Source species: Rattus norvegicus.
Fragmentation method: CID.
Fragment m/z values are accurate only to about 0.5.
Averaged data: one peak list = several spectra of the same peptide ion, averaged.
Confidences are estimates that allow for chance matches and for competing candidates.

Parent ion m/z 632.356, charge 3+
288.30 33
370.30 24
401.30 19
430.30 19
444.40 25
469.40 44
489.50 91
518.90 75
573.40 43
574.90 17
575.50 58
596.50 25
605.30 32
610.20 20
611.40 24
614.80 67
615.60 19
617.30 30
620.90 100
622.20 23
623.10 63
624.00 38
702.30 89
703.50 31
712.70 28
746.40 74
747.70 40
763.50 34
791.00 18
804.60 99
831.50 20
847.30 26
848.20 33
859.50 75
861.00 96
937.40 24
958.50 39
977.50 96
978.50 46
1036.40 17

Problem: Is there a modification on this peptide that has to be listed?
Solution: Yes. What should be reported: carbamidomethylation on C12.

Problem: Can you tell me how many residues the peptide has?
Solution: Peptide length = 16 residues.

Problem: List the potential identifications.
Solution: KLQPDQQVVINC[+57.0215]AIIR (high, 99%)

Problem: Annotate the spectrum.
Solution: {"y2": 288.30, "b3": 370.30, "y3": 401.30, "y7^2": 430.30, "b8^2": 469.40, "b9^2": 518.90, "b10^2": 575.50, "b12^2": 712.70, "y6": 746.40, "b13^2": 747.70, "y13^2": 763.50, "b14^2": 804.60, "y7": 859.50, "b15^2": 861.00, "b8": 937.40, "y8": 958.50, "b9": 1036.40}

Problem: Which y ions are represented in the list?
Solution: y2, y3, y6, y7, y8 and y13.

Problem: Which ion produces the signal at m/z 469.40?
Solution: At m/z 469.40 the ion is b8^2, which denotes the first 8 residues (KLQPDQQV), charge 2+.